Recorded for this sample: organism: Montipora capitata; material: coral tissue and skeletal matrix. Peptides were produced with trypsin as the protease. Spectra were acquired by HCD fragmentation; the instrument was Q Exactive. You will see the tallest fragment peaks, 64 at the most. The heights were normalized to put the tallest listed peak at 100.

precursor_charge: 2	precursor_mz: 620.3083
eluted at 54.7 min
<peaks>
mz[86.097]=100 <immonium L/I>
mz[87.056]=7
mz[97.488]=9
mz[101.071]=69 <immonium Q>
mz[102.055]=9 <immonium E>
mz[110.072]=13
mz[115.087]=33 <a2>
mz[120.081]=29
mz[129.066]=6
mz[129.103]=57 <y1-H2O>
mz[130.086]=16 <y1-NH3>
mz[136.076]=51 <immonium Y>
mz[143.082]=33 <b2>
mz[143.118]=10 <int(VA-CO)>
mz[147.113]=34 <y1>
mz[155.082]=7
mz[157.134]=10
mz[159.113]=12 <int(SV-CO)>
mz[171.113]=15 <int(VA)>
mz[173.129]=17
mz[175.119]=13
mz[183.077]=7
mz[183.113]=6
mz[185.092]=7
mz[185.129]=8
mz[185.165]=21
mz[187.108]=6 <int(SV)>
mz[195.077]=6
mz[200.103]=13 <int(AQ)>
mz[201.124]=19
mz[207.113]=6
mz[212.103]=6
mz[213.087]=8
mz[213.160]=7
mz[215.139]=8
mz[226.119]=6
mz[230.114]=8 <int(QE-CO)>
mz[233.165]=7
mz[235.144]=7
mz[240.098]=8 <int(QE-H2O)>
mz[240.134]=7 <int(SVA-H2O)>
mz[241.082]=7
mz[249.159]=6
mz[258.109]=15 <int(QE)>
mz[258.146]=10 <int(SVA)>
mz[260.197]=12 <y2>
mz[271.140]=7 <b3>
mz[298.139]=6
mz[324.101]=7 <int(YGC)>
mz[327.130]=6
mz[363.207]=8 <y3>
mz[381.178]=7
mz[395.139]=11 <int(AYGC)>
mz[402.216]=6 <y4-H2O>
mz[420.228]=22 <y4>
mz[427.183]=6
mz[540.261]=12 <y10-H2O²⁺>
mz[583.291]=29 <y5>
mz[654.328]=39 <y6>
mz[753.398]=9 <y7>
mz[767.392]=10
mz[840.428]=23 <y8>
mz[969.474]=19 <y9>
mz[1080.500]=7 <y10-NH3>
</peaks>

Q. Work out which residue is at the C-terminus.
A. Lysine (K).

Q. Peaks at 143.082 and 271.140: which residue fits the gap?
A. gap=128.058; residue=glutamine (Q); residue mass=128.059

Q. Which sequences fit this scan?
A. AAQESVAYGCIK
Estimated confidence: 99%

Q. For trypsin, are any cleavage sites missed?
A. No missed sites.